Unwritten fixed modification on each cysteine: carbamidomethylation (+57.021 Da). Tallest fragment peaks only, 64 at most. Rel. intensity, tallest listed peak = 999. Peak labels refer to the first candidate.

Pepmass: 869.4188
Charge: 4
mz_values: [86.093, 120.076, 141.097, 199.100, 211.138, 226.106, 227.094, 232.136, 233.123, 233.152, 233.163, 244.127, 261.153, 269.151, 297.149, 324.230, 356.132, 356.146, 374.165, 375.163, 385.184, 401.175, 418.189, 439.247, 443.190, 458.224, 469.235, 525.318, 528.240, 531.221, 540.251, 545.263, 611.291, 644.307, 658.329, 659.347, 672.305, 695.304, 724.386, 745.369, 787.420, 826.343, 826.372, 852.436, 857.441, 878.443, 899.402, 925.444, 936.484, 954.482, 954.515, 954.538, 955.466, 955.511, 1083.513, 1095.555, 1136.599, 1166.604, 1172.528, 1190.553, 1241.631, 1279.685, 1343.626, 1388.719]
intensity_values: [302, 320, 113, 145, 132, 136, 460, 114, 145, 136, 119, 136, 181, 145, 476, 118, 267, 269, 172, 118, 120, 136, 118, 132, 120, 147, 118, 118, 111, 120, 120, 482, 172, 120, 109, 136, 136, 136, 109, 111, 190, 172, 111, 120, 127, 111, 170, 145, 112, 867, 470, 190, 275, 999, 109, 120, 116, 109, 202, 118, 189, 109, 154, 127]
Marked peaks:
m/z 826.372: y7
m/z 925.444: y8 +V
m/z 1083.513: y10 +GT
m/z 1343.626: y12 +PY
m/z 672.305: y12(2+)
m/z 1190.553: b12
m/z 233.163: a2
Putative peptide: IFVGNVDGADTTPEELAALFAPYGTVMSCAVMK
Conf.: tentative, 60%
Lower-ranked matches: none in contention
Neutral mass: 3473.646 Da

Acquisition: Sample: Homo sapiens. Sample conditions: strain: 201B7 induced pluripotent stem cell line (passage 32); material: cell lysate tryptic digest. The sample was digested using trypsin. Instrument = TripleTOF 5600.